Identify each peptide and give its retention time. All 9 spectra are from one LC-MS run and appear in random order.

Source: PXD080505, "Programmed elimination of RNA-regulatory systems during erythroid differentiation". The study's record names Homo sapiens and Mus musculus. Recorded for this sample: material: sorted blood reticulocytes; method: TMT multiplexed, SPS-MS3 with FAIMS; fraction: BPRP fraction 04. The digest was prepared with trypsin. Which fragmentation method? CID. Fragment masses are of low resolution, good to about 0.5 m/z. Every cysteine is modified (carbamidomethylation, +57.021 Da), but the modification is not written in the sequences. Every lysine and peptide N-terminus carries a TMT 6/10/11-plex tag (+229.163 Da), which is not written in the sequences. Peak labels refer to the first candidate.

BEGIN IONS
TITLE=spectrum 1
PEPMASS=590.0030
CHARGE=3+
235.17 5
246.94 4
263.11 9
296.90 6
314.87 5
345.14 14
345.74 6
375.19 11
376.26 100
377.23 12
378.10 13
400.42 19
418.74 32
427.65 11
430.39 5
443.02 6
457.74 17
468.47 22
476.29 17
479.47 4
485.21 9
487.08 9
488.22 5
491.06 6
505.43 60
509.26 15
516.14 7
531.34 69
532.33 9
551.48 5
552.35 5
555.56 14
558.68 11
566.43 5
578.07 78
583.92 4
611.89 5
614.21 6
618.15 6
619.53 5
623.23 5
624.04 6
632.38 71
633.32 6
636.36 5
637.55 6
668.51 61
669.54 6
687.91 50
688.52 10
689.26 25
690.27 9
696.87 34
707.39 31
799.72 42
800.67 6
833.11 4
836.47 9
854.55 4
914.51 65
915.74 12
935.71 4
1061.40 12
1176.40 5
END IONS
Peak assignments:
376.26 y1
505.43 y2
296.90 y3++
707.39 y4
854.55 y5
427.65 y5++
485.21 y6++
555.56 b3
668.51 b4
799.72 b5
400.42 b5++
914.51 b6
457.74 b6++
1061.40 b7
531.34 b7++
632.38 b9++
696.87 b10++
689.26 y4-H2O
836.47 y5-H2O
476.29 y6-H2O++
687.91 b10-H2O++
377.23 y1 iso1
669.54 b4 iso1
690.27 y4-H2O iso1
800.67 b5 iso1
Proposed sequence: IVLLMDFDSEK (confidence 0.99)
Retention time: 82.8 min

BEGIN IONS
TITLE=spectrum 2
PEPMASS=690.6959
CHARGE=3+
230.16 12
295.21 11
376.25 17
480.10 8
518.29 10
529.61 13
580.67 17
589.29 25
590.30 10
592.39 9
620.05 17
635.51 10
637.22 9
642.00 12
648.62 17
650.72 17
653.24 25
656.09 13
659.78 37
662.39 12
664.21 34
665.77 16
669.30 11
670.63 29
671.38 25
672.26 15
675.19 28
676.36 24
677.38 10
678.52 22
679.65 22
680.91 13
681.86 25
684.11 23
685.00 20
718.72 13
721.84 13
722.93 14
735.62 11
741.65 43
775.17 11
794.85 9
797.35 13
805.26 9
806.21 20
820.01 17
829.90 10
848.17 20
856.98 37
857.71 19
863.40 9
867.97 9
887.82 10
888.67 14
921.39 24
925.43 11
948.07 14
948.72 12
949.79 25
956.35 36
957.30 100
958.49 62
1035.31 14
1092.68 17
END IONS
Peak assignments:
376.25 y1
648.62 y9++
806.21 y11++
1092.68 b7
518.29 y7++ or b6++
589.29 y3 or b3
741.65 y10++ or b10++
Proposed sequence: ETEWLFGMEEGRK (confidence 0.99)
Retention time: 66.4 min

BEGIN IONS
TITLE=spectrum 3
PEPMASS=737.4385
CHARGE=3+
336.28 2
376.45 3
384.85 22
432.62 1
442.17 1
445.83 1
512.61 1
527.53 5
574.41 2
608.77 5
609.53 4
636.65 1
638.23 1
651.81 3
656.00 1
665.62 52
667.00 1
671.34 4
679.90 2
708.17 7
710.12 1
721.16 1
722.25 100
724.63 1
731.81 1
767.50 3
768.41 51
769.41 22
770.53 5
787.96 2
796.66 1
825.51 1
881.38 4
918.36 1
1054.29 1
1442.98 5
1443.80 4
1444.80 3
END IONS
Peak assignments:
376.45 y1
574.41 y3
671.34 y4
336.28 y4++
768.41 y5
384.85 y5++
881.38 y6
527.53 b7++
608.77 b8++
665.62 b9++
1442.98 b10
722.25 b10++
651.81 y9-H2O++
769.41 y5 iso1
1443.80 b10 iso1
Proposed sequence: DVIPVHYYLIPPPTK (confidence 0.99)
Retention time: 80.1 min

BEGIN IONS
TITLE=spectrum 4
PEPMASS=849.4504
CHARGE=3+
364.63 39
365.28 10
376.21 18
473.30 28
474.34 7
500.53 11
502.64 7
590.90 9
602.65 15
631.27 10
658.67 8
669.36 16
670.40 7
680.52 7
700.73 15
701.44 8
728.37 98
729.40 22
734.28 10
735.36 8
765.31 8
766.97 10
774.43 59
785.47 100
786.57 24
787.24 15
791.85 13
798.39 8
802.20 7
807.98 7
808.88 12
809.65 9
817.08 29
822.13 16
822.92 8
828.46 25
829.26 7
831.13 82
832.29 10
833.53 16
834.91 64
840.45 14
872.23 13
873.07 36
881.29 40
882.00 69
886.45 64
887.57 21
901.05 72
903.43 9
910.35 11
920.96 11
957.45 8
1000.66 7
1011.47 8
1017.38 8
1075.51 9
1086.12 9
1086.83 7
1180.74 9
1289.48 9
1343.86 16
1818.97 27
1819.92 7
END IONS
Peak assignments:
376.21 y1
631.27 y4
728.37 y5
364.63 y5++
785.47 y6
886.45 y7
500.53 y8++
602.65 y10++
473.30 b3
669.36 b5
903.43 b7
1180.74 b9
590.90 b9++
700.73 b11++
774.43 b12++
831.13 b13++
881.29 b14++
1818.97 b15
910.35 b15++
1086.12 b19++
901.05 b15-H2O++
822.13 b13-H2O++ or y13++
474.34 b3 iso1
670.40 b5 iso1
729.40 y5 iso1
786.57 y6 iso1
887.57 y7 iso1
1819.92 b15 iso1
Proposed sequence: ATAPVSFNYYGM[Oxidation]ITGPPASK (confidence 0.99)
Retention time: 67.7 min

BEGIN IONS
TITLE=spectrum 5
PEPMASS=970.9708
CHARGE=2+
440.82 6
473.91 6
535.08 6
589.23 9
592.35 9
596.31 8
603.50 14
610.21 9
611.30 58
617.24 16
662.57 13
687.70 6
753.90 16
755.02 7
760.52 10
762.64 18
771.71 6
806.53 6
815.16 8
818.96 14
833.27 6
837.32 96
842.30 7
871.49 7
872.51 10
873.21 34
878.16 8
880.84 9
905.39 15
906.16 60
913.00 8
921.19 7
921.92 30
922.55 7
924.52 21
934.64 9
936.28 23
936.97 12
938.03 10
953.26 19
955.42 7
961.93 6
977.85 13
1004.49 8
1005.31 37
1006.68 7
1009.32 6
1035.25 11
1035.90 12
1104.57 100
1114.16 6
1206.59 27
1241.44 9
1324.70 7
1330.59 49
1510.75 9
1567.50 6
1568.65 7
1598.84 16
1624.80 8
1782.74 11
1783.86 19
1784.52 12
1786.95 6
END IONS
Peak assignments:
611.30 y6
837.32 y8
936.28 y9
1324.70 y12
1510.75 y14
1567.50 y15
1624.80 y16
617.24 b5
906.16 b7
1005.31 b8
1104.57 b9
1330.59 b11
1598.84 b14
589.23 a5
961.93 precursor-H2O++
1568.65 y15 iso1
Proposed sequence: SGGGECEVVPEPGNPAR (confidence 0.99)
Retention time: 12.9 min

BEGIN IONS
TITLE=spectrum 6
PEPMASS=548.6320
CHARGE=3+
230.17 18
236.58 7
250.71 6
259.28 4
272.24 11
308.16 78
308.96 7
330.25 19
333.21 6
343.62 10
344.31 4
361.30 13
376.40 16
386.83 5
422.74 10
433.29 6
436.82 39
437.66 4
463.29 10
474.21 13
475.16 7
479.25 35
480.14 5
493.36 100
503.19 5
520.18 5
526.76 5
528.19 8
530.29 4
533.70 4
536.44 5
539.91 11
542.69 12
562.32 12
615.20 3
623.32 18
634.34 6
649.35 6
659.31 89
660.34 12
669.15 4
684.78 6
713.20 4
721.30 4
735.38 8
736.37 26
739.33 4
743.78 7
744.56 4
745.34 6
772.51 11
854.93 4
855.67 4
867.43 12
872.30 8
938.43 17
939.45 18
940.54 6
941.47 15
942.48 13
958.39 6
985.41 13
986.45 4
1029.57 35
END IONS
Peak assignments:
562.32 y5
659.31 y6
772.51 y7
386.83 y7++
958.39 y8
1029.57 y9
250.71 b2++
308.16 b3++
343.62 b4++
872.30 b5
436.82 b5++
985.41 b6
493.36 b6++
649.35 b9++
735.38 b11++
941.47 y8-NH3
330.25 y6++ or y3-NH3
542.69 precursor-H2O+++
660.34 y6 iso1
986.45 b6 iso1
Proposed sequence: RNDAWLPSQATR (confidence 0.99)
Retention time: 12.3 min

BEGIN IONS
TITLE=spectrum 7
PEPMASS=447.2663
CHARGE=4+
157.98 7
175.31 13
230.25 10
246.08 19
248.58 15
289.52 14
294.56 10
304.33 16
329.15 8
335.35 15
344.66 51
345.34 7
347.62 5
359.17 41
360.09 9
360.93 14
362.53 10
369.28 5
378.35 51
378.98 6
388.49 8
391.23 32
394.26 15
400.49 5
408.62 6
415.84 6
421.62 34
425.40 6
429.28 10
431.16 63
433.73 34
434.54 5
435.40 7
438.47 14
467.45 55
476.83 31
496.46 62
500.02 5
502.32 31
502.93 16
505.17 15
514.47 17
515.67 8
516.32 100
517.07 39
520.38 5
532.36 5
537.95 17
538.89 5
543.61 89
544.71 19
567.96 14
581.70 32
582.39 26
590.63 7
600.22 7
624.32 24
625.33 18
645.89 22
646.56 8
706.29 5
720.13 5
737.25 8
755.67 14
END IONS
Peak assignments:
175.31 y1
246.08 y2
359.17 y3
496.46 y4
248.58 y4++
624.32 y5
378.35 y6++
600.22 y10++
391.23 b3++
516.32 b5++
344.66 b5+++
581.70 b6++
645.89 b7++
431.16 b7+++
476.83 b8+++
514.47 b9+++
360.09 y3 iso1
Proposed sequence: KHGIHMQHIAR (confidence 0.99)
Retention time: 7.9 min

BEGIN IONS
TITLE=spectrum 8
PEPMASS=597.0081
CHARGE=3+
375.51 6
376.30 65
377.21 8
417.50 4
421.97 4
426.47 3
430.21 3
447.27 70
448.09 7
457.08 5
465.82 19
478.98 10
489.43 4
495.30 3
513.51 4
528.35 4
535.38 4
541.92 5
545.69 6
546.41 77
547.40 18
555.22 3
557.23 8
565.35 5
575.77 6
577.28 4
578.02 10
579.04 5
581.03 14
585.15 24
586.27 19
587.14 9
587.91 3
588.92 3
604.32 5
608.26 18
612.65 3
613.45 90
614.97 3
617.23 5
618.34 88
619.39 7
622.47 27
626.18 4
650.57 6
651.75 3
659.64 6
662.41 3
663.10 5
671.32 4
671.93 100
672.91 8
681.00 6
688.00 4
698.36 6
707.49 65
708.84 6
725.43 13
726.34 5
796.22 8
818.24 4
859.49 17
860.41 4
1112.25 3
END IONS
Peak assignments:
376.30 y1
447.27 y2
546.41 y3
659.64 y4
465.82 y7++
618.34 b4
859.49 b7
478.98 b8++
622.47 b11++
671.93 b12++
707.49 b13++
528.35 y3-H2O
613.45 b11-H2O++
377.21 y1 iso1
448.09 y2 iso1
547.40 y3 iso1
619.39 b4 iso1
860.41 b7 iso1
Proposed sequence: DSSVPGSPSSIVAK (confidence 0.99)
Retention time: 36.5 min

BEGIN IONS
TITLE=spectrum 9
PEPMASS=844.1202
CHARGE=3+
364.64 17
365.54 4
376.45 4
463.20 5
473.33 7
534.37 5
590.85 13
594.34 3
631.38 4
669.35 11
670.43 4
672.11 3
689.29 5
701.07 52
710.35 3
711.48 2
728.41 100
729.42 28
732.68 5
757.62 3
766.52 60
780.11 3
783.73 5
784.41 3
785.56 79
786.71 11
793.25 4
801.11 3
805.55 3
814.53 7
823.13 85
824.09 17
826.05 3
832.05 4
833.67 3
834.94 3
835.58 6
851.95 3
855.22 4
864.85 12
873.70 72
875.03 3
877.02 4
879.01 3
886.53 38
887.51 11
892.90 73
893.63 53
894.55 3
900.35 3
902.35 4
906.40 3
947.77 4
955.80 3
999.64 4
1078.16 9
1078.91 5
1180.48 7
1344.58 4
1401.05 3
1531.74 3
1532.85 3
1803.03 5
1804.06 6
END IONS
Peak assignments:
376.45 y1
463.20 y2
534.37 y3
631.38 y4
728.41 y5
364.64 y5++
785.56 y6
886.53 y7
594.34 y10++
473.33 b3
669.35 b5
1180.48 b9
590.85 b9++
701.07 b11++
1531.74 b12
766.52 b12++
823.13 b13++
873.70 b14++
1803.03 b15
1078.16 b19++
805.55 y13-H2O++
879.01 y14-H2O++
892.90 b15-H2O++
864.85 b14-H2O++ or b14-NH3++
670.43 b5 iso1
729.42 y5 iso1
786.71 y6 iso1
887.51 y7 iso1
1532.85 b12 iso1
1804.06 b15 iso1
Proposed sequence: ATAPVSFNYYGMITGPPASK (confidence 0.99)
Retention time: 79.7 min